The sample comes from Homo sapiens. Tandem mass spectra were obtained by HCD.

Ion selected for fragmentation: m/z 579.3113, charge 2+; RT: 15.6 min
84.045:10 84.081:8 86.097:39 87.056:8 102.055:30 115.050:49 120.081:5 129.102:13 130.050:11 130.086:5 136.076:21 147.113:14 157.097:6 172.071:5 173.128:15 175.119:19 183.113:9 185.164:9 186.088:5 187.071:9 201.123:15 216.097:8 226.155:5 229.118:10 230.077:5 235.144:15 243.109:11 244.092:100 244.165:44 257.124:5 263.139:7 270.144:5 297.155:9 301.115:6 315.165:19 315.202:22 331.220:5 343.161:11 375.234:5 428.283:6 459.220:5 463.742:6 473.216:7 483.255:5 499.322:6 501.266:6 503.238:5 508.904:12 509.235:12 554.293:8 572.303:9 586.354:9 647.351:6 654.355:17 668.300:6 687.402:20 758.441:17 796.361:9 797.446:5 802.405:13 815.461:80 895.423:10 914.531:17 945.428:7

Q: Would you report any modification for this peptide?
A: None.

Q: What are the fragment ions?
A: Imm-E-H2O (84.05); Imm-K-NH3 (84.08); Imm-L/I (86.10); a2 (87.06); Imm-E (102.06); b2 (115.05); y1-H2O (129.10); y1-NH3 (130.09); y1 (147.11); internal VG (157.10); internal GE (187.07); internal EV-CO (201.12); a3 (216.10); y2-H2O (226.16); internal EV (229.12); b3 (244.09); y2 (244.17); a4 (315.17); y3 (315.20); b4 (343.16); y4 (428.28); y5 (499.32); y6 (586.35); y7 (687.40); y8 (758.44); y9-H2O (797.45); y9 (815.46); y10 (914.53)

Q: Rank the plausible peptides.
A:
#1 GGEVGATSALAPK 0.99